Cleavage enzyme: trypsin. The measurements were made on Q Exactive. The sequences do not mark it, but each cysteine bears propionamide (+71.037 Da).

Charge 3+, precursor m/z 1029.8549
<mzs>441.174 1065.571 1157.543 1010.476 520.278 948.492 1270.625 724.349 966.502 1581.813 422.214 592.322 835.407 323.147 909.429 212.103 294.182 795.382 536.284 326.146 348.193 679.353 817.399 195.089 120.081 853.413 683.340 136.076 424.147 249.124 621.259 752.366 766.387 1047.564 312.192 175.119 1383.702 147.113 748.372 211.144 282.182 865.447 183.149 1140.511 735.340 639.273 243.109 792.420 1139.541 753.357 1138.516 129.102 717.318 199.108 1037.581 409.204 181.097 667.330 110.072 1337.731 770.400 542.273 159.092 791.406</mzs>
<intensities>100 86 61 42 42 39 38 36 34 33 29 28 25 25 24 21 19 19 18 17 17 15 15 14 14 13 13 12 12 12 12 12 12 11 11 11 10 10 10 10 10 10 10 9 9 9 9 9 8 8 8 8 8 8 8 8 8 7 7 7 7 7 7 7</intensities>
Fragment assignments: y1 = 147.113, y2 = 294.182, y4 = 536.284, y5 = 667.330, y6 = 724.349, y7 = 795.382, y8 = 909.429, y9 = 1010.476, y10 = 1157.543, y11 = 1270.625, y12 = 1383.702, y14 = 1581.813, y14^2 = 791.406, b2 = 195.089, b3 = 323.147, b4 = 422.214, b6 = 592.322, b7 = 679.353, b8 = 766.387, b9 = 853.413, b10 = 966.502, b11 = 1065.571, y1-18 = 129.102, y10-18 = 1139.541, y10-17 = 1140.511, b8-18 = 748.372, b9-18 = 835.407, b10-18 = 948.492, b11-18 = 1047.564, a11 = 1037.581, int PT-18 = 181.097, int PT = 199.108, int PN = 212.103, int NQ = 243.109, int FT = 249.124, int PTL = 312.192, int PNN = 326.146, int PNND = 441.174, int PNNDPT = 639.273, immonium H = 110.072, immonium F = 120.081
Sequence: GHQVVASSSLVPNNDPTLLFTNAGMNQFK isolated at M+1 0.55; else GHQVVASSSLVPDNDPTLLFTNAGMNQFK 0.30
Another sequence also explains some of the peaks.